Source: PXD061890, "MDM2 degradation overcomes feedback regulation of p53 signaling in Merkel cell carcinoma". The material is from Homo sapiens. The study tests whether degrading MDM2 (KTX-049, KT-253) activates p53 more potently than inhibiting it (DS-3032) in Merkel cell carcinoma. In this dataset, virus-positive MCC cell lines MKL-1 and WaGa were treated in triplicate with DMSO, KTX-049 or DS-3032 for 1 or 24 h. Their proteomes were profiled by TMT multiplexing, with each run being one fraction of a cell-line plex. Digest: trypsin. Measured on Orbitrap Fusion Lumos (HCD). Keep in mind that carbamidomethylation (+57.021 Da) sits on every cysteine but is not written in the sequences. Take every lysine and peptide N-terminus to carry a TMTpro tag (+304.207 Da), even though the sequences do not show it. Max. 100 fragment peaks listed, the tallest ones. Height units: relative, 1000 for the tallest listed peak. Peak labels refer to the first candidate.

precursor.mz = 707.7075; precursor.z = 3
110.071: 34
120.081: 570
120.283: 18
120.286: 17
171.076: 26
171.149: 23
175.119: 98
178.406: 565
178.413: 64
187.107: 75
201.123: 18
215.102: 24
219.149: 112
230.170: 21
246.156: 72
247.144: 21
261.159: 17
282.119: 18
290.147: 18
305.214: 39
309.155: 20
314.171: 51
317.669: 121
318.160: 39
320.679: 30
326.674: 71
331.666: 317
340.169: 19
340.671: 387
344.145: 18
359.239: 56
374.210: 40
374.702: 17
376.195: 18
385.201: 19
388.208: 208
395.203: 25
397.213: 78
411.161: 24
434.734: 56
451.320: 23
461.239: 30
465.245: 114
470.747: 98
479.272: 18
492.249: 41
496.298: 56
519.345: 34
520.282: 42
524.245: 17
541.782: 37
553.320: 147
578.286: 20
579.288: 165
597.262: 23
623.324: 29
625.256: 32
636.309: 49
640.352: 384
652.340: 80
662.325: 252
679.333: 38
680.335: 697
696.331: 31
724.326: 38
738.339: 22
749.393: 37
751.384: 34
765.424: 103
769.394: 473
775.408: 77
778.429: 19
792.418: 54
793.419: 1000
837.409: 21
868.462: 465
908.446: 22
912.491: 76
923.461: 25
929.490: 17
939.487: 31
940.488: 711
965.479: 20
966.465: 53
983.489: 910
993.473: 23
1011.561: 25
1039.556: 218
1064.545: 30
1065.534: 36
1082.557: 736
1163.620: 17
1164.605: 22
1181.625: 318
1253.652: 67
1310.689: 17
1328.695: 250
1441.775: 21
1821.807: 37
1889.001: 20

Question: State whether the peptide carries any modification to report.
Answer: None.

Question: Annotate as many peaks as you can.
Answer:
175.119: y1 +R
246.156: y2 +A
359.239: y3 +I
496.298: y4 +H
553.320: y5 +G
640.352: y6 +S
320.679: y6(2+)
769.394: y7 +E
385.201: y7(2+)
868.462: y8 +V
434.734: y8(2+)
983.489: y9 +D
492.249: y9(2+)
1082.557: y10 +V
541.782: y10(2+)
1181.625: y11 +V
1328.695: y12 +F
1441.775: y13 +L
465.245: b1 +C
579.288: b2 +N
680.335: b3 +T
793.419: b4 +L
940.488: b5 +F
1039.556: b6 +V
1253.652: b8 +VD
479.272: y4-17
623.324: y6-17
751.384: y7-18
376.195: y7-18(2+)
965.479: y9-18
966.465: y9-17
1064.545: y10-18
1065.534: y10-17
1163.620: y11-18
1164.605: y11-17
1310.689: y12-18
662.325: b3-18
775.408: b4-18
923.461: b5-17
652.340: a3
765.424: a4
912.491: a5
1011.561: a6
187.107: internal VD-28
215.102: internal VD
219.149: internal FV-28
247.144: internal FV
261.159: internal LF
282.119: internal SGH
314.171: internal VVD
344.145: internal DVE
395.203: internal SGHI
411.161: internal ESGH
461.239: internal FVVD
110.071: immonium H
120.081: immonium F
305.214: intact tag

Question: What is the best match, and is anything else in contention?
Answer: CNTLFVVDVESGHIAR 0.99

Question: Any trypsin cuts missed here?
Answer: No missed cleavages.

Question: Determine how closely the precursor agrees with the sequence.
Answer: We calculate m/z 707.7076, so the error is -0.1 ppm.

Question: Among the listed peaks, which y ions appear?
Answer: y1, y2, y3, y4, y5, y6, y7, y8, y9, y10, y11, y12 and y13.

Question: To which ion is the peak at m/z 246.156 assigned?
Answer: The peak at m/z 246.156 is the ion y2, which here means the last 2 residues (AR), charge 1+.